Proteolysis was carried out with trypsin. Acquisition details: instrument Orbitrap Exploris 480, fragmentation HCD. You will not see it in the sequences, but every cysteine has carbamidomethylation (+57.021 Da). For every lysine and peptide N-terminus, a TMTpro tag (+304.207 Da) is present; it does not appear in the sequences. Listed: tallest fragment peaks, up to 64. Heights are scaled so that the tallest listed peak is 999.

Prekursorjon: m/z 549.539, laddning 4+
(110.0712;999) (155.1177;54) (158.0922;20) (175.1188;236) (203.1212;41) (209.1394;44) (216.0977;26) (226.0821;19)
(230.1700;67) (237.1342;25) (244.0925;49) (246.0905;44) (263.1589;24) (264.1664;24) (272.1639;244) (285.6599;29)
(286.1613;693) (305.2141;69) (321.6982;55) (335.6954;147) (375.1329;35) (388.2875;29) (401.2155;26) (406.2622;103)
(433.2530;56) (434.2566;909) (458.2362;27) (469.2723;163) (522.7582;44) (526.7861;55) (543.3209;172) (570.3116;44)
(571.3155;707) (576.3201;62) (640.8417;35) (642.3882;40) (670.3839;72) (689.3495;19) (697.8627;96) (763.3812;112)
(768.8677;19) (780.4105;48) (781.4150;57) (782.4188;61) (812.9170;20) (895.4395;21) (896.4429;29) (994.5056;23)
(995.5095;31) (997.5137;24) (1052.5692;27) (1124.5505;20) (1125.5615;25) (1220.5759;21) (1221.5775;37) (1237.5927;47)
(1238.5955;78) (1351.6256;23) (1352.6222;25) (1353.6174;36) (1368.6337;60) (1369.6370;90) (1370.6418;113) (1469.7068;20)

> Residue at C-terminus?
That is arginine (R).

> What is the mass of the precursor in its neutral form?
Multiplying (m/z − 1.00728) by 4 gives a neutral mass of 2194.127 Da.

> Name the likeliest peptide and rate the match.
1. EHVMNEVDTNKDR, 99%

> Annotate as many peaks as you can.
immonium H 110.07
y1-NH3 158.09
y1 175.12
HV-CO internal 209.14
TN internal 216.10
NE-H2O internal 226.08
HV internal 237.13
NE internal 244.09
MN internal 246.09
b2 2+ 286.16
whole tag 305.21
b3 2+ 335.70
MNE internal 375.13
b4 2+ 401.22
a1 406.26
b1 434.26
b5 2+ 458.24
y5 2+ 469.27
b6 2+ 522.76
y6 2+ 526.79
a2 543.32
b2 571.32
y7 2+ 576.32
y8 2+ 640.84
a3 642.39
b3 670.38
y9-NH3 2+ 689.35
y9 2+ 697.86
y10 2+ 763.38
y11 2+ 812.92
y6 1052.57
b7-H2O 1125.56

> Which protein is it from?
Nucleobindin-2 (NUCB2, P80303), residues 299 to 311.

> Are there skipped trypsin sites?
1, after K11.

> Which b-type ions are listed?
b1, b2, b3, b4, b5 and b6.

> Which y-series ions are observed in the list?
y1, y5, y6, y7, y8, y9, y10 and y11.